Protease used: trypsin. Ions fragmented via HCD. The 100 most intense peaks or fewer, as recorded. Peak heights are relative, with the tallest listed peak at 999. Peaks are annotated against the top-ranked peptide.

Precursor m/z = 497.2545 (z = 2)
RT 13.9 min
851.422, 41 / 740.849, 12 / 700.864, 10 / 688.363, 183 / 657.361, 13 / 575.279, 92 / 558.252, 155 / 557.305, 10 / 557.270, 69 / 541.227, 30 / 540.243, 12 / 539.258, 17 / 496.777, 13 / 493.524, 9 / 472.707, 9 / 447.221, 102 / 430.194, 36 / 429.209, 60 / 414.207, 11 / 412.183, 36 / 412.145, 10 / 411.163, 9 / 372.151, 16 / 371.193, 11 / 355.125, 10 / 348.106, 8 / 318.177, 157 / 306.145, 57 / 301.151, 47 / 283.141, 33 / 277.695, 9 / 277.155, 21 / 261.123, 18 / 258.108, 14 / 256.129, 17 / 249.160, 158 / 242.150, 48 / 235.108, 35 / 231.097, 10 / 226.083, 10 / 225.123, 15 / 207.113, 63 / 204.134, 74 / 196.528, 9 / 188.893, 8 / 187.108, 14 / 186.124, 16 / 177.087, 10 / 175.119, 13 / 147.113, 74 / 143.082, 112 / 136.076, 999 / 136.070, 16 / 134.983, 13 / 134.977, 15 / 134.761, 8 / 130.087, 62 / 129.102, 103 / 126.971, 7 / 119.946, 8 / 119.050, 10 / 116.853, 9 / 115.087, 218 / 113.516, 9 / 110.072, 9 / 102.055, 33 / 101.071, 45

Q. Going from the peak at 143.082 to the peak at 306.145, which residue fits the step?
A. Gap of 163.063 observed, consistent with residue mass 163.063 for tyrosine (Y).

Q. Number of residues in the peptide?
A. A total of 9 residues.

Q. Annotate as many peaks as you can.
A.
- 101.07: immonium Q
- 102.06: immonium E
- 115.09: a2
- 129.10: y1-H2O
- 130.09: y1-NH3
- 136.08: immonium Y
- 143.08: b2
- 147.11: y1
- 186.12: y2-H2O
- 187.11: y2-NH3
- 204.13: y2
- 207.11: internal AY-CO
- 235.11: internal AY
- 242.15: internal LQ
- 249.16: internal YL-CO
- 258.11: internal QE
- 277.16: internal YL
- 301.15: y3-NH3
- 306.15: b3
- 318.18: y3
- 371.19: internal LQE
- 372.15: internal QEN
- 429.21: y4-H2O
- 430.19: y4-NH3
- 447.22: y4
- 557.27: y5-H2O
- 558.25: y5-NH3
- 575.28: y5
- 688.36: y6
- 851.42: y7

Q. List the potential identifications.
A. AAYLQENGK
Estimated confidence: 0.99

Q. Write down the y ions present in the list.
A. y1, y2, y3, y4, y5, y6 and y7.